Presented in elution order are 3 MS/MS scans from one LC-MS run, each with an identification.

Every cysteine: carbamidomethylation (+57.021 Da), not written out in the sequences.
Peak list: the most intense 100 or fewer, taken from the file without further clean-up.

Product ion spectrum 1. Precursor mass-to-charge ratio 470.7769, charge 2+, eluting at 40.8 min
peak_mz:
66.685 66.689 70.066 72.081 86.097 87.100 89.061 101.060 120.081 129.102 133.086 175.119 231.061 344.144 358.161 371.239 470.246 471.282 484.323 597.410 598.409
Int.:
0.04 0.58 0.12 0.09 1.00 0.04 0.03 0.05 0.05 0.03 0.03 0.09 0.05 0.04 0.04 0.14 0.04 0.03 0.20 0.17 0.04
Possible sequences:
1. DDIIIPVR: confident, 99%
Annotation: Imm-L/I 86.097; y4 484.323; y5 597.410; y3 371.239; Imm-P 70.066; Imm-V 72.081; y1 175.119; b2 231.061; b3 344.144; y5 isotope 598.409; Imm-L/I isotope 87.100

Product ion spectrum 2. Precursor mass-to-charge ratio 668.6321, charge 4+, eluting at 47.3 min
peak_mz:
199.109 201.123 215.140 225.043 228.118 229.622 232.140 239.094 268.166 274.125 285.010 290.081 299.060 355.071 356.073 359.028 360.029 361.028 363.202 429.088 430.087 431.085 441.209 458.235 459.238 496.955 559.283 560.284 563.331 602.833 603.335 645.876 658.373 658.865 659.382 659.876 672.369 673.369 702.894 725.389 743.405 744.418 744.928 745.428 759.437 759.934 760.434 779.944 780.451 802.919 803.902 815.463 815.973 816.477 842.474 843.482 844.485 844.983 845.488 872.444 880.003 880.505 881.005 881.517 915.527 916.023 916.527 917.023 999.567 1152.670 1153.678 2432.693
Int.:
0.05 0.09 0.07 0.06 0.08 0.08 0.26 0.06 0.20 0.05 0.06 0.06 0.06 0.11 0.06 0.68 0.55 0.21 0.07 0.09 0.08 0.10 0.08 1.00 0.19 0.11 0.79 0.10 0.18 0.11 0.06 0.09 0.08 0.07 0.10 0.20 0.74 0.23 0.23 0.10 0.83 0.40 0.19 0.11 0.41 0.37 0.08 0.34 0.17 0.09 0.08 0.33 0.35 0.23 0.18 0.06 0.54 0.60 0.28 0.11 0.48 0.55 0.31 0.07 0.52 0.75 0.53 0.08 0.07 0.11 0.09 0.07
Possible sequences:
1. SIPTHVILHPHTALIGAAVALTPEGR: probable, 90%
Annotation: y4 458.235; y7 743.405; y5 559.283; b18(2+) isotope 916.023; y6 672.369; b16(2+) isotope 844.983; b17(2+) isotope 880.505; b16(2+) 844.485; b18(2+) 2nd isotope 916.527; b18(2+) 915.527; b17(2+) 880.003; b14(2+) 759.437; b14(2+) isotope 759.934; y16-H2O(2+) 779.944; b17(2+) 2nd isotope 881.005; b16(2+) 2nd isotope 845.488; y2 232.140; y6 isotope 673.369; b13(2+) 702.894; y4 isotope 459.238; b16(3+) 563.331; y8 842.474; y16-H2O(2+) isotope 780.451; y7-H2O 725.389; y5 isotope 560.284; b2 201.123; y4(2+) 229.622; b18(2+) 3rd isotope 917.023; b14(2+) 2nd isotope 760.434; b12-H2O(2+) 658.373; y4-NH3 441.209; int. LT 215.140; y7-H2O(2+) 363.202; y8 isotope 843.482; int. PT 199.109

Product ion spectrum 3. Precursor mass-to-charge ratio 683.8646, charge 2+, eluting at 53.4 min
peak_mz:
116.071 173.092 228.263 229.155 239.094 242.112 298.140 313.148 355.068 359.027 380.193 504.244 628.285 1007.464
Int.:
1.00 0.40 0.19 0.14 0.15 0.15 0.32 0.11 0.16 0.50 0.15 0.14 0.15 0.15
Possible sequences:
1. TASAPAEPAAASLLP: probable, 90%
Annotation: y1 116.071; b2 173.092; int. PAE 298.140; b7 628.285; b12-H2O 1007.464; b3-H2O 242.112; y2 229.155; b4-H2O 313.148

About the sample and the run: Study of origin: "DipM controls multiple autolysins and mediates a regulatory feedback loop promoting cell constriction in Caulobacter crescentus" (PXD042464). Species of origin: Caulobacter vibrioides. The sample: strain: NA1000 derivative; material: cells; extract: anti-FLAG co-immunoprecipitation after formaldehyde crosslinking. Proteolysis was carried out with trypsin. Note that the data were acquired on Q Exactive Plus with HCD fragmentation.